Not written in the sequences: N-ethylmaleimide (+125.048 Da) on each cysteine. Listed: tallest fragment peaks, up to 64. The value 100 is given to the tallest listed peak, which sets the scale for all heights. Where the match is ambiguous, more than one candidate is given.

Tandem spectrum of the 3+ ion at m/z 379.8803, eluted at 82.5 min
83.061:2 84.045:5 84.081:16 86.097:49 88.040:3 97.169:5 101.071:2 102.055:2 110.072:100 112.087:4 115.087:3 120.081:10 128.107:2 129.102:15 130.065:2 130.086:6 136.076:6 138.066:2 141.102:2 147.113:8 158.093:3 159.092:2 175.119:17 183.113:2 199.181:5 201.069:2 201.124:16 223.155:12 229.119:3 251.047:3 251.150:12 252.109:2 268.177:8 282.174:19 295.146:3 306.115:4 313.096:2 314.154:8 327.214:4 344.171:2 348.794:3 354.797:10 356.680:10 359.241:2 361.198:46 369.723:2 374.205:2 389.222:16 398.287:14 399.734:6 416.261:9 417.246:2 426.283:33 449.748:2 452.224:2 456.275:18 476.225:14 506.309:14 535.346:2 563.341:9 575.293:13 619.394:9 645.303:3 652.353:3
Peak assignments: {"175.119": "y1", "361.198": "y2", "476.225": "y3", "575.293": "y4", "356.680": "y5^2", "327.214": "b3", "426.283": "b4", "563.341": "b5", "282.174": "b5^2", "389.222": "b7^2", "158.093": "y1-NH3", "344.171": "y2-NH3", "398.287": "a4", "535.346": "a5", "374.205": "precursor-NH3^3", "86.097": "immonium L/I", "88.040": "immonium D", "110.072": "immonium H", "112.087": "immonium R-NH3", "159.092": "immonium W"}
First choice: RIGVHVDWR (prob. 99%)
Precursor mass error: -1.1 ppm; Intensity explained: 58%; Bonds covered: 6 of 8; Precursor neutral mass: 1136.619 Da

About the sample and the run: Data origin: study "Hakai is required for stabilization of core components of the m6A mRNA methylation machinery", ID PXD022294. Species sampled: Drosophila melanogaster. Conditions of this sample: strain: S2R+; material: cells; genotype: control knockdown (lacZ dsRNA). Proteolysis was carried out with trypsin. The instrument was Q Exactive Plus, and the fragmentation method was HCD.